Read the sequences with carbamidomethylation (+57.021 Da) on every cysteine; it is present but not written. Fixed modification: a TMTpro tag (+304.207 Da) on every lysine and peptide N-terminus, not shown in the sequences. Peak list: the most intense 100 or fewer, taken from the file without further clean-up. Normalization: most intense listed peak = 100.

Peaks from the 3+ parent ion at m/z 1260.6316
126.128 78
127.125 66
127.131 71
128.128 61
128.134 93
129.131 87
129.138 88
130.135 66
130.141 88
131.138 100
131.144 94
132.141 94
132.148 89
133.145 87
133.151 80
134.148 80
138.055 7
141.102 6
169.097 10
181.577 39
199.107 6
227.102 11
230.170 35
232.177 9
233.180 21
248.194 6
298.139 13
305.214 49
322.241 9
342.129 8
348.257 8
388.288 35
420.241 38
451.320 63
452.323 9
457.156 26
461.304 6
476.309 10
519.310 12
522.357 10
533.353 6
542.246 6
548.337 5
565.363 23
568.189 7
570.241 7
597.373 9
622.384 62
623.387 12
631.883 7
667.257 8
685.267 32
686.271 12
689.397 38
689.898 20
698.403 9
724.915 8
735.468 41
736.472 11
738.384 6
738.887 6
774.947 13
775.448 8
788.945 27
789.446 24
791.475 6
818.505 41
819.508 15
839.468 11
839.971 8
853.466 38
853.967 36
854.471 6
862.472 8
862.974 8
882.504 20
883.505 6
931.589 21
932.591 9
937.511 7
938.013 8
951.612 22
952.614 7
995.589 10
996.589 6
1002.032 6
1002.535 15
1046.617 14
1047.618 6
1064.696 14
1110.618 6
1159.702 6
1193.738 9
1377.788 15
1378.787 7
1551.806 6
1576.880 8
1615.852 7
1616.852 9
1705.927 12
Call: DVKIES(ph)DAQEPAEPEDDLDIM(ox)LGNK
Probability: 99%
Modified residues: phosphorylation on S6 and oxidation on M21; Theoretical neutral mass: 3778.8682 Da; Precursor mass error: +1.3 ppm; Explained intensity: 88%; Observed mass: 3778.873 Da; Order not fixed by the main ion series: S6-D7, A8-L18
Fragment ions:
131.14 reporter
132.14 reporter
131.14 reporter
128.13 reporter
132.15 reporter
130.14 reporter
129.14 reporter
129.13 reporter
133.15 reporter
133.15 reporter
134.15 reporter
126.13 reporter
127.13 reporter
127.13 reporter
130.14 reporter
451.32 y(1)
622.38 y(3)
128.13 reporter
305.21 whole tag
818.51 y(5)-CH4SO
735.47 y(4)
853.47 b(10)-H3PO4++
689.40 b(7)-H3PO4++
420.24 b(1)
853.97 b(10)-H3PO4++ isotope
685.27 internal PEDDLD
788.95 b(9)-H3PO4++
457.16 internal PEDD
789.45 b(9)-H3PO4++ isotope
565.36 y(2)
951.61 b(3)
931.59 y(6)-CH4SO
689.90 b(7)-H3PO4++ isotope
882.50 y(5)
1377.79 b(7)-H3PO4
819.51 y(5)-CH4SO isotope
1046.62 y(7)-CH4SO
1064.70 b(4)
298.14 internal EPA
686.27 internal PEDDLD isotope
623.39 y(3) isotope
1705.93 b(10)-H3PO4
519.31 b(2)
736.47 y(4) isotope
227.10 internal EP
476.31 b(3)++
995.59 y(6)
169.10 internal PA
1616.85 y(12)-CH4SO isotope
597.37 b(5)++
1193.74 b(5)
452.32 y(1) isotope
932.59 y(6)-CH4SO isotope
938.01 b(12)-H3PO4++ isotope
724.92 b(8)-H3PO4++
342.13 internal PED
1576.88 b(9)-H3PO4
937.51 b(12)-H3PO4++
1615.85 y(12)-CH4SO
570.24 internal PEDDL
952.61 b(3) isotope
631.88 b(6)-H3PO4++
1378.79 b(7)-H3PO4 isotope
738.89 b(7)++ isotope
854.47 b(10)-H3PO4++ 2nd isotope
1047.62 y(7)-CH4SO isotope
1110.62 y(7)
883.51 y(5) isotope
141.10 internal PA-CO
996.59 y(6) isotope
1002.03 b(13)-H3PO4++
738.38 b(7)++
199.11 internal EP-CO
1159.70 y(8)-CH4SO
548.34 y(2)-NH3

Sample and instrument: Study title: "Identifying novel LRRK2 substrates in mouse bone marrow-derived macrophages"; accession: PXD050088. The sample was obtained from Mus musculus. Sample details: material: bone marrow-derived macrophages. The digesting enzyme was trypsin. Peptides were fragmented with HCD and the spectra were recorded on Orbitrap Eclipse.